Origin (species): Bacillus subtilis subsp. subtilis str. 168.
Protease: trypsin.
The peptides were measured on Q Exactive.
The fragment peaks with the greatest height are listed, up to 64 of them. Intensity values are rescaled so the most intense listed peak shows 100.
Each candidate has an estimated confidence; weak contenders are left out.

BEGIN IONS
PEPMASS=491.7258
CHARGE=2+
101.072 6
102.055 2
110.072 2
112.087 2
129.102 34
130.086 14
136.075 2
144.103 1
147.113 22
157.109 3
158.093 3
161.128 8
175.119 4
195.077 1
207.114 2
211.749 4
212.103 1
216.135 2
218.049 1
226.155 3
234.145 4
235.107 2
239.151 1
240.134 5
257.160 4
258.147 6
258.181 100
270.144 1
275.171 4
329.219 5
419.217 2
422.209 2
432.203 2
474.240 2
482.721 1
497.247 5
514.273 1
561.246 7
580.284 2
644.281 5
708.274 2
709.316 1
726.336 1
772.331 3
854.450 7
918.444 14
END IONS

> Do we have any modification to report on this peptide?
Yes. The peptide carries the following: oxidation on M3 and oxidation on M6.

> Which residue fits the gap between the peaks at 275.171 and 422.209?
Taking the difference yields 147.038, in agreement with methionine (M) with oxidation, residue mass 147.035.

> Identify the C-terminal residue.
K, that is, lysine.

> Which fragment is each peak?
101.072 Q immonium | 102.055 E immonium | 112.087 R-NH3 immonium | 129.102 y1-H2O | 130.086 y1-NH3 | 147.113 y1 | 257.160 y2-H2O | 258.147 y2-NH3 | 275.171 y2 | 422.209 y3 | 432.203 b4 | 482.721 p-H2O(2+) | 497.247 b5-CH4SO | 561.246 b5 | 644.281 b6-CH4SO | 708.274 b6

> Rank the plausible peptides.
#1 RGM(+15.99)AEM(+15.99)QK (confidence 0.99)

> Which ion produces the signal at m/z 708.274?
Peak m/z 708.274 -> b6: the first 6 residues (RGMAEM), charge 1+.

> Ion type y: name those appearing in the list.
y1, y2 and y3.

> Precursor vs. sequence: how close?
From the calculated m/z, 491.7259, an error of -0.1 ppm follows.

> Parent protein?
Pyridoxal 5'-phosphate synthase subunit PdxS (pdxS, P37527), residues 11 to 18.